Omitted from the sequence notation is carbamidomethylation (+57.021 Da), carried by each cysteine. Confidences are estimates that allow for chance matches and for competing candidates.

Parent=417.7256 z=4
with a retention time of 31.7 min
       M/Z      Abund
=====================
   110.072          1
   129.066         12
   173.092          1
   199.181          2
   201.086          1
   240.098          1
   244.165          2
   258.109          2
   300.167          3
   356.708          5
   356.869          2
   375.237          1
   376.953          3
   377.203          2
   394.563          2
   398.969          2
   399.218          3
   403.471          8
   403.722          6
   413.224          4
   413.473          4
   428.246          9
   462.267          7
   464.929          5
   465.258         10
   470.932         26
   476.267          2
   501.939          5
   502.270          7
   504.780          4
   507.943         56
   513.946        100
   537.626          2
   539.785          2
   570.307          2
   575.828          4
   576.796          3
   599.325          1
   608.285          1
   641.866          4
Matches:
1) GAEQTLRAELHSVTR (0.99)
PTMs: none
Neutral mass: 1666.873 Da
Order not shown by the fragments: R7-E9, V13-R15
What each peak is:
y3: 375.237
y4: 462.267
y5: 599.325
y5^2: 300.167
y6^2: 356.708
y9^3: 356.869
y10^3: 394.563
y11^2: 641.866
y11^3: 428.246
y12^3: 470.932
y13^3: 513.946
y14^3: 537.626
y14^4: 403.471
b2: 129.066
b3: 258.109
b3-18: 240.098
p-18^4: 413.224
p-17^4: 413.473
internal AE-28: 173.092
internal AE: 201.086
immonium H: 110.072
y14^4 M+1: 403.722

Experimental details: Sample conditions: run type: standard. Fragmented using HCD. Sample: chemically synthesised peptides.